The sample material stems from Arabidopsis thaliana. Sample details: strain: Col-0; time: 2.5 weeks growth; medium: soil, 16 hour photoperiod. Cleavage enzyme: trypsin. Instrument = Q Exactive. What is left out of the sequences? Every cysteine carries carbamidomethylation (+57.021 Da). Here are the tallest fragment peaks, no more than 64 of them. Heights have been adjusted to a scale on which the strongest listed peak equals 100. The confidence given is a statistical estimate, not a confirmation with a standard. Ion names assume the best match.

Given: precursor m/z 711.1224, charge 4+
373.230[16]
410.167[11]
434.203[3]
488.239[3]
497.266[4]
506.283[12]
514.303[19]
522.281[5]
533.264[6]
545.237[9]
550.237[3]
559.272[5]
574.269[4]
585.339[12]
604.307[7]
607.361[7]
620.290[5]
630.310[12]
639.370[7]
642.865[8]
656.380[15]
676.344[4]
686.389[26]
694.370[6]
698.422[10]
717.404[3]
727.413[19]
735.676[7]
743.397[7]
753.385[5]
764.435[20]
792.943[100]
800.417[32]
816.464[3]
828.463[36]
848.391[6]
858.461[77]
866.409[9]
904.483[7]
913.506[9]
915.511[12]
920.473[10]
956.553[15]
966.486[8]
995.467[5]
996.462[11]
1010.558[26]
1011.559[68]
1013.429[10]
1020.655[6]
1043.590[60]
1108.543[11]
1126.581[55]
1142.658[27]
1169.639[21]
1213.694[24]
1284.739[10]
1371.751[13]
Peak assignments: 514.30 -> y4, 585.34 -> y5, 656.38 -> y6, 727.41 -> y7, 828.46 -> y8, 956.55 -> y9, 1043.59 -> y10, 1142.66 -> y11, 1213.69 -> y12, 607.36 -> y12 2+, 1284.74 -> y13, 642.87 -> y13 2+, 1371.75 -> y14, 686.39 -> y14 2+, 764.44 -> y16 2+, 792.94 -> y17 2+, 858.46 -> y18 2+, 866.41 -> b8, 1126.58 -> b10, 497.27 -> y4-NH3, 550.24 -> b5-NH3, 620.29 -> b6-H2O, 848.39 -> b8-H2O, 995.47 -> b9-H2O, 996.46 -> b9-NH3, 1108.54 -> b10-H2O, 434.20 -> internal-TNFA
ID: GFTNFALDFLMGGVSAAVSKTAAAPIER - 99%
Chemical formula: C128H201N33O38S; Theoretical neutral mass: 2840.4531 Da; Bond coverage: 15 of 27; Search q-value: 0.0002; Observed mass: 2840.460 Da
Probable co-eluting peptide: FFDPLGLAADPEK (2+), giving 488.24 -> y4, 559.27 -> y5, 630.31 -> y6, 743.40 -> y7, 800.42 -> y8, 913.51 -> y9, 1010.56 -> y10